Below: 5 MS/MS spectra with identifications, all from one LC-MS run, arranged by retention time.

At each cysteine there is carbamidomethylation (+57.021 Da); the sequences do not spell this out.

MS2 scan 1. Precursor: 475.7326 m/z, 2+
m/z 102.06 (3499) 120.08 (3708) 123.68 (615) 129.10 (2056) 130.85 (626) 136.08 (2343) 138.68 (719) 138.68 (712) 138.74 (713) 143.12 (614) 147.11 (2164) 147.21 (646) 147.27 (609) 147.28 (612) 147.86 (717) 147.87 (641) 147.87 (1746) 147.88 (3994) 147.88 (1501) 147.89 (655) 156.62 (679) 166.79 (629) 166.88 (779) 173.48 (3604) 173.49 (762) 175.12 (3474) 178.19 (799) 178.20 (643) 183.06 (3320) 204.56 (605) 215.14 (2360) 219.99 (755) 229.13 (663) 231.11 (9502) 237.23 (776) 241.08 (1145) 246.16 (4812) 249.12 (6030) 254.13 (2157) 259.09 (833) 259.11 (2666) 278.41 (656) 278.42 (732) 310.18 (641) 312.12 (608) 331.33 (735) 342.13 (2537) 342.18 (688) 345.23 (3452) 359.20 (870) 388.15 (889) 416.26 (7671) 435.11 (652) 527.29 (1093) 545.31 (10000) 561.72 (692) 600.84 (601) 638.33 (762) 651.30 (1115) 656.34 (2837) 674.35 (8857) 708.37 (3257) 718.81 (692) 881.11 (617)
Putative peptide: EFEEAVAR (0.99)
Theoretical neutral mass: 949.4505 Da | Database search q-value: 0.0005
What each peak is:
m/z 102.06 (3499) [a1] 120.08 (3708) [immonium F] 123.68 (615) [?] 129.10 (2056) [?] 130.85 (626) [?] 136.08 (2343) [?] 138.68 (719) [?] 138.68 (712) [?] 138.74 (713) [?] 143.12 (614) [?] 147.11 (2164) [?] 147.21 (646) [?] 147.27 (609) [?] 147.28 (612) [?] 147.86 (717) [?] 147.87 (641) [?] 147.87 (1746) [?] 147.88 (3994) [?] 147.88 (1501) [?] 147.89 (655) [?] 156.62 (679) [?] 166.79 (629) [?] 166.88 (779) [?] 173.48 (3604) [?] 173.49 (762) [?] 175.12 (3474) [y1] 178.19 (799) [?] 178.20 (643) [?] 183.06 (3320) [?] 204.56 (605) [?] 215.14 (2360) [?] 219.99 (755) [?] 229.13 (663) [y2-NH3] 231.11 (9502) [?] 237.23 (776) [?] 241.08 (1145) [internal EE-H2O] 246.16 (4812) [y2] 249.12 (6030) [a2] 254.13 (2157) [?] 259.09 (833) [internal EE] 259.11 (2666) [b2-H2O] 278.41 (656) [?] 278.42 (732) [?] 310.18 (641) [?] 312.12 (608) [?] 331.33 (735) [?] 342.13 (2537) [?] 342.18 (688) [?] 345.23 (3452) [y3] 359.20 (870) [?] 388.15 (889) [b3-H2O] 416.26 (7671) [y4] 435.11 (652) [?] 527.29 (1093) [y5-H2O] 545.31 (10000) [y5] 561.72 (692) [?] 600.84 (601) [?] 638.33 (762) [?] 651.30 (1115) [?] 656.34 (2837) [y6-H2O] 674.35 (8857) [y6] 708.37 (3257) [?] 718.81 (692) [?] 881.11 (617) [?]

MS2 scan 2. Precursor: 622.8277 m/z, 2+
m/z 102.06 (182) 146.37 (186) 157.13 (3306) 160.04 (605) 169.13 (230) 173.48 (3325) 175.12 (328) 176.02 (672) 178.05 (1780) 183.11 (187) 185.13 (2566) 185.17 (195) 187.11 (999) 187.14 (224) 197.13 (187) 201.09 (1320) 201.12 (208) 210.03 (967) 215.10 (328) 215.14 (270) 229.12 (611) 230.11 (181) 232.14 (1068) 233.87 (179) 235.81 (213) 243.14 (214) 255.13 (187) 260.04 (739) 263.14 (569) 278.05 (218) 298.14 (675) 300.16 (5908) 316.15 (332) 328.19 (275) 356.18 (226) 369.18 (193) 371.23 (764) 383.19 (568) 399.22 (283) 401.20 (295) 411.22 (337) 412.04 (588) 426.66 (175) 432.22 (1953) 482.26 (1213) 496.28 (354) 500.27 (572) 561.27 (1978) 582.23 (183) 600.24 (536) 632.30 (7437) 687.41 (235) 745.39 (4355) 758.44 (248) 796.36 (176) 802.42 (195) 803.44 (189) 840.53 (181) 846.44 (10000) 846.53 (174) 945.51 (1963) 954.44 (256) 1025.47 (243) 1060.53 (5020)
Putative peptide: ALDVTIAEAEGR (0.99)
Theoretical neutral mass: 1243.6408 Da | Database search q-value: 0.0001
What each peak is:
m/z 102.06 (182) [immonium E] 146.37 (186) [?] 157.13 (3306) [a2] 160.04 (605) [?] 169.13 (230) [?] 173.48 (3325) [?] 175.12 (328) [y1] 176.02 (672) [?] 178.05 (1780) [?] 183.11 (187) [internal VT-H2O] 185.13 (2566) [b2] 185.17 (195) [?] 187.11 (999) [internal DV-CO] 187.14 (224) [internal TI-CO] 197.13 (187) [internal TI-H2O] 201.09 (1320) [internal AE] 201.12 (208) [internal VT] 210.03 (967) [?] 215.10 (328) [internal DV] 215.14 (270) [internal TI] 229.12 (611) [internal LD] 230.11 (181) [?] 232.14 (1068) [y2] 233.87 (179) [?] 235.81 (213) [?] 243.14 (214) [?] 255.13 (187) [?] 260.04 (739) [?] 263.14 (569) [?] 278.05 (218) [?] 298.14 (675) [internal DVT-H2O] 300.16 (5908) [b3] 316.15 (332) [internal DVT] 328.19 (275) [internal LDV] 356.18 (226) [?] 369.18 (193) [?] 371.23 (764) [a4] 383.19 (568) [?] 399.22 (283) [b4] 401.20 (295) [?] 411.22 (337) [?] 412.04 (588) [?] 426.66 (175) [?] 432.22 (1953) [y4] 482.26 (1213) [b5-H2O] 496.28 (354) [?] 500.27 (572) [b5] 561.27 (1978) [y5] 582.23 (183) [?] 600.24 (536) [?] 632.30 (7437) [y6] 687.41 (235) [?] 745.39 (4355) [y7] 758.44 (248) [?] 796.36 (176) [?] 802.42 (195) [?] 803.44 (189) [?] 840.53 (181) [?] 846.44 (10000) [y8] 846.53 (174) [?] 945.51 (1963) [y9] 954.44 (256) [?] 1025.47 (243) [?] 1060.53 (5020) [y10]

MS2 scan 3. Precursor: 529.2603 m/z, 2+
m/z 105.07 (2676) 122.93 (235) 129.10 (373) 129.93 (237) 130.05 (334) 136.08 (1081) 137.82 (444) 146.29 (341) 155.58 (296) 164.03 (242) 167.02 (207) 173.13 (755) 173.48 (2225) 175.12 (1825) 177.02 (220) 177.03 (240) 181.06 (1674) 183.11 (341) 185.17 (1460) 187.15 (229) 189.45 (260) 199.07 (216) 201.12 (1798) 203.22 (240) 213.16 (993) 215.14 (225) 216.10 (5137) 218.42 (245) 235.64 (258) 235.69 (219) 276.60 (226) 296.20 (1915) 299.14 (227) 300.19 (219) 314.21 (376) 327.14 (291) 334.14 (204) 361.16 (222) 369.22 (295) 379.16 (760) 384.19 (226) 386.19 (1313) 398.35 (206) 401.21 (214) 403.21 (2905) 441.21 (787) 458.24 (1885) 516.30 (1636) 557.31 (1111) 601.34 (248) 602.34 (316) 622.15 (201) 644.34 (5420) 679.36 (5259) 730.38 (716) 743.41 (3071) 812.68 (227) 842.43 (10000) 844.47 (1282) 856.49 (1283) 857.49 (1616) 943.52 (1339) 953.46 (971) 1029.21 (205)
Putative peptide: SQYYIPMR (0.99)
Theoretical neutral mass: 1056.5063 Da | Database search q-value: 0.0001
What each peak is:
m/z 105.07 (2676) [?] 122.93 (235) [?] 129.10 (373) [?] 129.93 (237) [?] 130.05 (334) [?] 136.08 (1081) [immonium Y] 137.82 (444) [?] 146.29 (341) [?] 155.58 (296) [?] 164.03 (242) [?] 167.02 (207) [?] 173.13 (755) [?] 173.48 (2225) [?] 175.12 (1825) [y1] 177.02 (220) [?] 177.03 (240) [?] 181.06 (1674) [?] 183.11 (341) [?] 185.17 (1460) [?] 187.15 (229) [?] 189.45 (260) [?] 199.07 (216) [b2-NH3] 201.12 (1798) [?] 203.22 (240) [?] 213.16 (993) [?] 215.14 (225) [?] 216.10 (5137) [b2] 218.42 (245) [?] 235.64 (258) [?] 235.69 (219) [?] 276.60 (226) [?] 296.20 (1915) [?] 299.14 (227) [internal YY-CO] 300.19 (219) [?] 314.21 (376) [?] 327.14 (291) [internal YY] 334.14 (204) [?] 361.16 (222) [b3-H2O] 369.22 (295) [?] 379.16 (760) [b3] 384.19 (226) [?] 386.19 (1313) [y3-NH3] 398.35 (206) [?] 401.21 (214) [?] 403.21 (2905) [y3] 441.21 (787) [?] 458.24 (1885) [?] 516.30 (1636) [y4] 557.31 (1111) [?] 601.34 (248) [?] 602.34 (316) [?] 622.15 (201) [?] 644.34 (5420) [?] 679.36 (5259) [y5] 730.38 (716) [?] 743.41 (3071) [?] 812.68 (227) [?] 842.43 (10000) [y6] 844.47 (1282) [?] 856.49 (1283) [?] 857.49 (1616) [?] 943.52 (1339) [?] 953.46 (971) [y7-NH3] 1029.21 (205) [?]
Likely interfering peptide: ISLVSVGPER [z=2] - b2 (201.12); b3 (314.21); y3 (401.21); y4 (458.24); y5 (557.31); y6 (644.34); y7 (743.41); y8 (856.49); y9 (943.52)

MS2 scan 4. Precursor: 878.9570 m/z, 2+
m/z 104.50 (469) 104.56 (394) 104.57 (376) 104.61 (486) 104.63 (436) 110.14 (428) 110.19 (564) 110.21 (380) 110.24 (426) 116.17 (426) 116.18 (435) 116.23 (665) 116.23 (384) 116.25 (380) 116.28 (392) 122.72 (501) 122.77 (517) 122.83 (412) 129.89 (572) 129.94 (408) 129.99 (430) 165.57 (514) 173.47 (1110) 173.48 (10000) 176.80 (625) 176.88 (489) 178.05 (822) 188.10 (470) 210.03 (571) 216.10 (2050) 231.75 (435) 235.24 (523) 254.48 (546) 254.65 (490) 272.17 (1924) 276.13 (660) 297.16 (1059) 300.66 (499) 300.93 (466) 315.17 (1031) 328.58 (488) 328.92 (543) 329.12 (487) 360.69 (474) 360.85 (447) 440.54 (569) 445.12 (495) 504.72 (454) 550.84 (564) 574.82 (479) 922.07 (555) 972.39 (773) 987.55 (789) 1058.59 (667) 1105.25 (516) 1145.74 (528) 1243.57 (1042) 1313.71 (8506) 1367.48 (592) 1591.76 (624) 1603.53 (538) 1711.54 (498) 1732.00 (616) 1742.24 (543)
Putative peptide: NTVEPSAASDITSLPVR (0.85)
Theoretical neutral mass: 1755.9003 Da | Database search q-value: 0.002
What each peak is:
m/z 104.50 (469) [?] 104.56 (394) [?] 104.57 (376) [?] 104.61 (486) [?] 104.63 (436) [?] 110.14 (428) [?] 110.19 (564) [?] 110.21 (380) [?] 110.24 (426) [?] 116.17 (426) [?] 116.18 (435) [?] 116.23 (665) [?] 116.23 (384) [?] 116.25 (380) [?] 116.28 (392) [?] 122.72 (501) [?] 122.77 (517) [?] 122.83 (412) [?] 129.89 (572) [?] 129.94 (408) [?] 129.99 (430) [?] 165.57 (514) [?] 173.47 (1110) [?] 173.48 (10000) [?] 176.80 (625) [?] 176.88 (489) [?] 178.05 (822) [?] 188.10 (470) [a2] 210.03 (571) [?] 216.10 (2050) [b2] 231.75 (435) [?] 235.24 (523) [?] 254.48 (546) [?] 254.65 (490) [?] 272.17 (1924) [?] 276.13 (660) [?] 297.16 (1059) [b3-H2O] 300.66 (499) [?] 300.93 (466) [?] 315.17 (1031) [b3] 328.58 (488) [?] 328.92 (543) [?] 329.12 (487) [?] 360.69 (474) [?] 360.85 (447) [?] 440.54 (569) [?] 445.12 (495) [?] 504.72 (454) [?] 550.84 (564) [?] 574.82 (479) [?] 922.07 (555) [?] 972.39 (773) [?] 987.55 (789) [y9] 1058.59 (667) [y10] 1105.25 (516) [?] 1145.74 (528) [?] 1243.57 (1042) [?] 1313.71 (8506) [y13] 1367.48 (592) [?] 1591.76 (624) [?] 1603.53 (538) [?] 1711.54 (498) [?] 1732.00 (616) [?] 1742.24 (543) [?]

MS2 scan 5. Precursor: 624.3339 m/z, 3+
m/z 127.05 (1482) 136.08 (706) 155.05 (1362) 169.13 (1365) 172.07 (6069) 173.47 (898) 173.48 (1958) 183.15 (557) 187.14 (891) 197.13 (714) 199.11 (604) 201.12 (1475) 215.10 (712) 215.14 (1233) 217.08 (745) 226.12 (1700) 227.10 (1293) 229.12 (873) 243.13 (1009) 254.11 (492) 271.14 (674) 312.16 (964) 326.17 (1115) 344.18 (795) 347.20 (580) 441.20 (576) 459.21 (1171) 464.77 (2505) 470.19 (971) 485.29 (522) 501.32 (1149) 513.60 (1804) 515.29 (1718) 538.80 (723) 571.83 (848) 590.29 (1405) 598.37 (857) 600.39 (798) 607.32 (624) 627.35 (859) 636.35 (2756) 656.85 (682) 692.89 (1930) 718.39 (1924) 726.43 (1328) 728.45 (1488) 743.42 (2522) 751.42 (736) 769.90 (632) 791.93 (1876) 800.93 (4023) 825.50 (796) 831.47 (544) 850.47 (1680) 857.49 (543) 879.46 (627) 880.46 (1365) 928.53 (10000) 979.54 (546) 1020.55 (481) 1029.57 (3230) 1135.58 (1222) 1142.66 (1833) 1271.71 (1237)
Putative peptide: GNVDTIELTPIKNEATR (0.99)
Theoretical neutral mass: 1869.9796 Da | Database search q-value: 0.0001
What each peak is:
m/z 127.05 (1482) [?] 136.08 (706) [?] 155.05 (1362) [b2-NH3] 169.13 (1365) [?] 172.07 (6069) [b2] 173.47 (898) [?] 173.48 (1958) [?] 183.15 (557) [?] 187.14 (891) [internal TI-CO] 197.13 (714) [internal TI-H2O] 199.11 (604) [internal TP] 201.12 (1475) [?] 215.10 (712) [internal VD] 215.14 (1233) [internal TI] 217.08 (745) [internal DT] 226.12 (1700) [?] 227.10 (1293) [?] 229.12 (873) [?] 243.13 (1009) [internal IE] 254.11 (492) [b3-NH3] 271.14 (674) [b3] 312.16 (964) [?] 326.17 (1115) [internal TIE-H2O] 344.18 (795) [internal TIE] 347.20 (580) [y3] 441.20 (576) [?] 459.21 (1171) [internal DTIE] 464.77 (2505) [y8²⁺] 470.19 (971) [b5-NH3] 485.29 (522) [?] 501.32 (1149) [?] 513.60 (1804) [?] 515.29 (1718) [y9²⁺] 538.80 (723) [?] 571.83 (848) [y10²⁺] 590.29 (1405) [y5] 598.37 (857) [?] 600.39 (798) [?] 607.32 (624) [?] 627.35 (859) [y11-H2O²⁺] 636.35 (2756) [y11²⁺] 656.85 (682) [?] 692.89 (1930) [y12²⁺] 718.39 (1924) [y6] 726.43 (1328) [?] 728.45 (1488) [?] 743.42 (2522) [y13²⁺] 751.42 (736) [?] 769.90 (632) [?] 791.93 (1876) [y14-H2O²⁺] 800.93 (4023) [y14²⁺] 825.50 (796) [?] 831.47 (544) [y7] 850.47 (1680) [y15²⁺] 857.49 (543) [?] 879.46 (627) [?] 880.46 (1365) [?] 928.53 (10000) [y8] 979.54 (546) [?] 1020.55 (481) [?] 1029.57 (3230) [y9] 1135.58 (1222) [?] 1142.66 (1833) [y10] 1271.71 (1237) [y11]

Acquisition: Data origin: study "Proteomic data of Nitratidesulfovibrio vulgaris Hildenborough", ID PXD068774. Organism(s): Nitratidesulfovibrio vulgaris str. Hildenborough. Recorded for this sample: strain: Hildenborough DSM 644; material: whole cell pellet; treatment: no sulfamethoxazole; dose: 0 µM; medium: hydrogen, acetate, sulfate; time: day 31, late stationary phase; extract: tryptic digest of crude extract. Proteins were digested with trypsin. Instrument = Orbitrap Fusion; fragmentation = HCD.